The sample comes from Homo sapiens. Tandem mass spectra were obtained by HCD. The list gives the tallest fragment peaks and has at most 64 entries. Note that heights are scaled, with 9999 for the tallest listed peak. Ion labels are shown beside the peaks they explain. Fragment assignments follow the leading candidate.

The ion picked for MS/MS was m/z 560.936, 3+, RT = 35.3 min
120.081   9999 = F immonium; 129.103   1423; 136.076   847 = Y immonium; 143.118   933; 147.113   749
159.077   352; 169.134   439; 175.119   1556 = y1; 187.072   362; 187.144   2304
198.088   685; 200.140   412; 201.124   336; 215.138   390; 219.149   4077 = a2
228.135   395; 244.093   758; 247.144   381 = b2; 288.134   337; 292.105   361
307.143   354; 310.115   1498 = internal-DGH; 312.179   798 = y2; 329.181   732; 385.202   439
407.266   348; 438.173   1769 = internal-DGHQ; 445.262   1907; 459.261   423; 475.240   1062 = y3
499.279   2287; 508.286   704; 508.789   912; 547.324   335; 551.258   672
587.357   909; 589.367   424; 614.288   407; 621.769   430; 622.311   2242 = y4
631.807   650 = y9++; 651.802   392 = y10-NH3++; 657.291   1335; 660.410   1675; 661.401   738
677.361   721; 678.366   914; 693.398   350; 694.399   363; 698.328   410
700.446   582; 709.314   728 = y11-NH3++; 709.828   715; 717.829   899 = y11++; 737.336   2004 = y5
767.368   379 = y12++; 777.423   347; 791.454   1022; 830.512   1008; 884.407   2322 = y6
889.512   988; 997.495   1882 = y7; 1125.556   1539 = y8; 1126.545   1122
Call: FVDGHQLFDFYHR (confident, 99%)
Modified residues: none; Calculated monoisotopic mass: 1679.7845 Da; Explained intensity: 51%; Order not fixed by the main ion series: D3-G4